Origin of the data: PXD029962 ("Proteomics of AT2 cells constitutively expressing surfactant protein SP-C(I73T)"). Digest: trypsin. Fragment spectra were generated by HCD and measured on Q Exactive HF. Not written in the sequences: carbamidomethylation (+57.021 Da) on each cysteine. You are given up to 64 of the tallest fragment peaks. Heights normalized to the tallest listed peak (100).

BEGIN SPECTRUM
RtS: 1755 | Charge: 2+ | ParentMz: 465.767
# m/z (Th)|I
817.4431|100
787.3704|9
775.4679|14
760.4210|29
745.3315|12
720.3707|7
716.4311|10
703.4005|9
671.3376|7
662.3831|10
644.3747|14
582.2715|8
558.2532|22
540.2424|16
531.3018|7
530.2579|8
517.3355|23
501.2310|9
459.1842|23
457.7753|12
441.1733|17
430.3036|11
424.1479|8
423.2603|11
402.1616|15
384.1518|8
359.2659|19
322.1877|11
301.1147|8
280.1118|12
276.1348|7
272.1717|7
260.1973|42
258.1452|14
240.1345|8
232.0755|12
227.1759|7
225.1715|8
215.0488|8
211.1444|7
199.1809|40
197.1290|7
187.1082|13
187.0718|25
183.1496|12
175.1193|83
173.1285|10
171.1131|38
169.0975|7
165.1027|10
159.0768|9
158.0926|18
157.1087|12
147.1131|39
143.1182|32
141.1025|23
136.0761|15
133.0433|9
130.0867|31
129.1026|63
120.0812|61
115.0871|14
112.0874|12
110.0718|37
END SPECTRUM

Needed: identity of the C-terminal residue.
Lysine, written K.

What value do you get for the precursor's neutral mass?
Multiplying (m/z − 1.00728) by 2 gives a neutral mass of 929.519 Da.

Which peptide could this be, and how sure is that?
LGGGESAVLK (confidence 99%)

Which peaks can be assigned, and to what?
y1-H2O at 129.1026 | y1-NH3 at 130.0867 | a2 at 143.1182 | y1 at 147.1131 | b2 at 171.1131 | internal SAV-H2O at 240.1345 | internal SAV at 258.1452 | y2 at 260.1973 | internal GGGE at 301.1147 | y3 at 359.2659 | y4 at 430.3036 | b6 at 501.2310 | y5 at 517.3355 | b8 at 671.3376 | y7 at 703.4005 | y8 at 760.4210 | y9 at 817.4431